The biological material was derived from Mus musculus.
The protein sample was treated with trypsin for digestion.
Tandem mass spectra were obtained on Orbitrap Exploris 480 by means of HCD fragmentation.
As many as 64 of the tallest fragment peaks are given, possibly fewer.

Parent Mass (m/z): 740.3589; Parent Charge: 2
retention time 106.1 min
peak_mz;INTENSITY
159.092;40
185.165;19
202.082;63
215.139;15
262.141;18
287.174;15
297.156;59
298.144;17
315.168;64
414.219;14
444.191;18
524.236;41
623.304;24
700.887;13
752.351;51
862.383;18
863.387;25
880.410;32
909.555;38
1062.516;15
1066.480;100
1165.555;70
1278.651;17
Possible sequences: {"NSIVWQEVFDDK": "high"}
PTMs: none
Calculated monoisotopic mass: 1478.7042 Da
Precursor mass error: -0.6 ppm
Backbone bonds with an ion: 8 of 11
Taxon: Mus musculus
Order not shown by the fragments: N1-S2, F9-D10, D11-K12
Fragment ions: y2+ (262.141), y4+ (524.236), y5+ (623.304), y6+ (752.351), y7+ (880.410), y8+ (1066.480), y9+ (1165.555), y10+ (1278.651), b2+ (202.082), b3+ (315.168), y7-H2O+ (862.383), y7-NH3+ (863.387), b3-H2O+ (297.156), b3-NH3+ (298.144), a3+ (287.174), int WQE (444.191), imm. W (159.092)